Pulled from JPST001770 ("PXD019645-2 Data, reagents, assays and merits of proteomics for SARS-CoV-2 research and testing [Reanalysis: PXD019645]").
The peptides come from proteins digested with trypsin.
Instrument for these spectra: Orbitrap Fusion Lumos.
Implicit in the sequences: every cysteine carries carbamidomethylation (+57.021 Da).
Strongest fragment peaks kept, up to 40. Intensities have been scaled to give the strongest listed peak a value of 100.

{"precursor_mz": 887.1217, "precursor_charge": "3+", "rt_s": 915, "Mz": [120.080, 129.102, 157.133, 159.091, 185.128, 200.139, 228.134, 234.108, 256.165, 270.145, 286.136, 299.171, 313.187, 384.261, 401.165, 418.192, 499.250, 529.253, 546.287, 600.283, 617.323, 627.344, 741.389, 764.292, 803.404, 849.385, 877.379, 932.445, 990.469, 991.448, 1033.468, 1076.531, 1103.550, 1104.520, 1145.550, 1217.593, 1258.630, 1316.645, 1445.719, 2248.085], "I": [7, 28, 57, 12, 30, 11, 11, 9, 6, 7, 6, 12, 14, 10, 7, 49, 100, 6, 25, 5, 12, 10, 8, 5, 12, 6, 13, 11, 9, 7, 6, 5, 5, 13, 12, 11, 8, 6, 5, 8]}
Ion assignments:
y2 +TN 234.108
y4 +PS 418.192
y5 +K 546.287
y6 +A 617.323
y7 +W 803.404
y8 +E 932.445
y10 +NV 1145.550
y11 +L 1258.630
y20 2248.085
b2 +AI 185.128
b3 +A 256.165
b4 +G 313.187
y4-NH3 401.165
a2 157.133
AK internal 200.139
LN internal 228.134
imm(F) 120.080
imm(W) 159.091
Peptide call: AIAGVSGFGYDHLILNVEWAKPSTN
How sure: very strong
Elemental formula: C122H183N31O36
Theoretical neutral mass: 2658.3442 Da
Precursor mass error: -0.3 ppm
Share of listed intensity explained: 51%
Bond coverage: 12 of 24
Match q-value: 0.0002
Neutral mass: 2658.343 Da